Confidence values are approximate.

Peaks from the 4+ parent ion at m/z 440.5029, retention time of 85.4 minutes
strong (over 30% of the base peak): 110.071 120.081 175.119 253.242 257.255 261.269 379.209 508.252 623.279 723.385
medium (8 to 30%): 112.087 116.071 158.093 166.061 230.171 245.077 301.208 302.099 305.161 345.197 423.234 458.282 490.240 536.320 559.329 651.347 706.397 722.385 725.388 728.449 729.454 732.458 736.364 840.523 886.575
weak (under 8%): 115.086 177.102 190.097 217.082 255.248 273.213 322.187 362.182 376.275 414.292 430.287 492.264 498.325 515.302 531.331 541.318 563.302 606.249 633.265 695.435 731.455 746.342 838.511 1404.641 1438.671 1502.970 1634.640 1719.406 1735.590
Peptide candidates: {"[+229.1629]-AIK[+229.1629]DHIDEGFR": "99%"}
Molecular formula: C73[13C]8H129N19[15N]2O22 | Theoretical neutral mass: 1757.9830 Da | Explained intensity: 51% | Backbone bonds with an ion: 9 of 10 | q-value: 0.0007 | Source protein: Insulin receptor-like (AM593_09699, A0A3L5TT92) | Residues: 146-156 | Neutral mass: 1757.982 Da
Ions assigned: 110.071 = imm(H), 623.279 = y5, 508.252 = y4, 175.119 = y1, 120.081 = imm(F), 379.209 = y3, 886.575 = b4, 230.171 = whole tag, 158.093 = y1-NH3, 736.364 = y6, 305.161 = y2-NH3, 490.240 = y4-H2O, 301.208 = b1, 302.099 = internal DEG, 245.077 = internal DE, 112.087 = imm(R-NH3), 606.249 = y5-NH3, 362.182 = y3-NH3, 322.187 = y2, 414.292 = b2, 273.213 = a1, 217.082 = internal DE-CO

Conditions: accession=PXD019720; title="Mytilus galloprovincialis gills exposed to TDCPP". This sample is of Mytilus galloprovincialis origin. Experimental condition: run type: fraction series; material: gills; mixed conditions: control, solvent control (acetone) and TDCPP 10 µg/L at 7 and 28 days; extract: high pH reversed-phase peptide fraction; fraction: fraction 4. Peptides were generated by digestion with trypsin. MS used: LTQ Orbitrap Elite.